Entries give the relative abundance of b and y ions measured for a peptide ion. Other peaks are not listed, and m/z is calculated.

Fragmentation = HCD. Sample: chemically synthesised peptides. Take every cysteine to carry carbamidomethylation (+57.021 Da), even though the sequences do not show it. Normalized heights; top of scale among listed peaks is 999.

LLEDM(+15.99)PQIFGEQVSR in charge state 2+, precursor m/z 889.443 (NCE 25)
* 175.119[45] "y1"
* 227.175[168] "b2"
* 262.151[153] "y2"
* 356.218[70] "b3"
* 361.219[71] "y3"
* 471.245[103] "b4"
* 489.278[118] "y4"
* 532.280[3] "y9^2+"
* 580.807[171] "y10^2+"
* 618.280[303] "b5"
* 654.324[139] "y11^2+"
* 675.342[383] "y6"
* 711.838[45] "y12^2+"
* 715.333[13] "b6"
* 776.359[125] "y13^2+"
* 822.410[591] "y7"
* 832.901[70] "y14^2+"
* 843.392[82] "b7"
* 935.495[161] "y8"
* 956.476[138] "b8"
* 1063.553[52] "y9"
* 1103.544[63] "b9"
* 1160.606[999] "y10"
* 1289.608[26] "b11"
* 1307.641[81] "y11"
* 1417.667[14] "b12"
* 1422.668[100] "y12"
* 1516.735[26] "b13"
* 1551.711[63] "y13"
* 1603.767[8] "b14"
* 1664.795[2] "y14"

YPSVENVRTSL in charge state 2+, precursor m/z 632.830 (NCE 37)
* 132.102[22] "y1"
* 219.134[20] "y2"
* 261.123[125] "b2"
* 320.182[8] "y3"
* 348.155[65] "b3"
* 447.224[8] "b4"
* 459.256[35] "y8^2+"
* 476.283[91] "y4"
* 551.299[156] "y10^2+"
* 575.351[96] "y5"
* 689.394[294] "y6"
* 818.437[549] "y7"
* 917.505[366] "y8"
* 1004.537[999] "y9"
* 1101.590[208] "y10"

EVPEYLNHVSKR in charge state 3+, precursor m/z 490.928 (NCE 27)
* 175.119[109] "y1"
* 229.118[59] "b2"
* 303.214[13] "y2"
* 313.690[16] "y5^2+"
* 390.246[88] "y3"
* 427.254[21] "y7^2+"
* 489.314[47] "y4"
* 508.785[208] "y8^2+"
* 541.269[11] "b9^2+"
* 573.307[148] "y9^2+"
* 621.833[999] "y10^2+"
* 626.373[31] "y5"
* 740.416[48] "y6"
* 853.500[20] "y7"
* 1016.564[31] "y8"

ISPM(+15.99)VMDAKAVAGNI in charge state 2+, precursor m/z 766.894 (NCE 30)
* 132.102[14] "y1"
* 201.123[49] "b2"
* 246.145[68] "y2"
* 303.166[56] "y3"
* 374.203[83] "y4"
* 445.212[57] "b4"
* 544.280[64] "b5"
* 644.325[53] "b13^2+"
* 666.836[999] "y13^2+"
* 672.404[42] "y7"
* 710.352[73] "y14^2+"
* 743.441[83] "y8"
* 858.468[95] "y9"
* 989.508[174] "y10"
* 1088.577[154] "y11"
* 1159.585[25] "b11"
* 1235.612[35] "y12"
* 1332.665[24] "y13"

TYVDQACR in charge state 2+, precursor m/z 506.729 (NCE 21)
* 175.119[27] "y1"
* 265.118[638] "b2"
* 267.626[2] "y4^2+"
* 335.150[40] "y2"
* 364.187[115] "b3"
* 374.674[100] "y6^2+"
* 406.187[69] "y3"
* 456.206[78] "y7^2+"
* 479.214[33] "b4"
* 534.245[97] "y4"
* 607.272[13] "b5"
* 649.272[496] "y5"
* 678.309[12] "b6"
* 748.341[999] "y6"
* 838.340[7] "b7"
* 911.404[25] "y7"

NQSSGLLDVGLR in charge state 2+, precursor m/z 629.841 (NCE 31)
* 175.119[111] "y1"
* 243.109[519] "b2"
* 288.203[30] "y2"
* 330.141[96] "b3"
* 345.224[162] "y3"
* 444.293[381] "y4"
* 474.194[9] "b5"
* 559.320[283] "y5"
* 587.278[12] "b6"
* 672.404[358] "y6"
* 785.488[129] "y7"
* 842.509[343] "y8"
* 929.541[463] "y9"
* 1016.573[999] "y10"

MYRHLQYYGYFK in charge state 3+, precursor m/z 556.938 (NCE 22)
* 147.113[339] "y1"
* 294.181[72] "y2"
* 294.639[90] "b4^2+"
* 351.181[207] "b5^2+"
* 415.211[999] "b6^2+"
* 484.729[87] "y7^2+"
* 496.742[386] "b7^2+"
* 514.266[217] "y4"
* 541.271[280] "y8^2+"
* 578.274[212] "b8^2+"
* 588.271[460] "b4"
* 606.785[349] "b9^2+"
* 609.801[88] "y9^2+"
* 677.329[410] "y5"
* 687.851[286] "y10^2+"
* 688.316[749] "b10^2+"
* 701.355[212] "b5"
* 761.850[377] "b11^2+"
* 769.383[560] "y11^2+"
* 829.414[114] "b6"
* 840.393[846] "y6"
* 968.451[270] "y7"

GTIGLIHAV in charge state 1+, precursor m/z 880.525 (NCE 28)
* 326.182[999] "y3"
* 329.182[108] "b4"
* 439.266[214] "y4"
* 442.266[216] "b5"
* 552.350[39] "y5"
* 555.350[62] "b6"
* 609.372[114] "y6"
* 692.409[518] "b7"
* 722.456[50] "y7"
* 763.446[532] "b8"

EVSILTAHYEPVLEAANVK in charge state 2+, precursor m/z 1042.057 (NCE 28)
* 147.113[133] "y1"
* 229.118[38] "b2"
* 246.181[193] "y2"
* 316.150[185] "b3"
* 360.224[284] "y3"
* 429.234[205] "b4"
* 431.261[244] "y4"
* 502.298[460] "y5"
* 542.318[114] "b5"
* 631.341[282] "y6"
* 643.366[96] "b6"
* 670.348[44] "b12^2+"
* 685.359[248] "y12^2+"
* 714.403[133] "b7"
* 720.878[147] "y13^2+"
* 726.890[130] "b13^2+"
* 744.425[171] "y7"
* 771.402[355] "y14^2+"
* 791.412[341] "b14^2+"
* 826.930[351] "b15^2+"
* 827.944[456] "y15^2+"
* 851.462[558] "b8"
* 862.449[158] "b16^2+"
* 884.486[197] "y16^2+"
* 919.470[96] "b17^2+"
* 928.002[529] "y17^2+"
* 940.546[768] "y9"
* 969.004[422] "b18^2+"
* 977.536[99] "y18^2+"
* 1014.525[488] "b9"
* 1069.589[563] "y10"
* 1143.568[715] "b10"
* 1232.652[831] "y11"
* 1339.689[228] "b12"
* 1369.711[999] "y12"
* 1440.748[386] "y13"
* 1452.773[132] "b13"
* 1541.796[399] "y14"
* 1581.816[165] "b14"
* 1652.853[122] "b15"
* 1654.880[144] "y15"
* 1723.890[96] "b16"

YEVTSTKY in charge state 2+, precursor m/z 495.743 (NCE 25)
* 182.081[89] "y1"
* 293.113[999] "b2"
* 300.155[5] "y5^2+"
* 310.176[76] "y2"
* 349.690[23] "y6^2+"
* 392.182[112] "b3"
* 405.206[13] "b7^2+"
* 411.224[51] "y3"
* 414.211[12] "y7^2+"
* 493.229[43] "b4"
* 498.256[158] "y4"
* 580.261[6] "b5"
* 599.304[482] "y5"
* 698.372[965] "y6"
* 809.404[61] "b7"
* 827.415[211] "y7"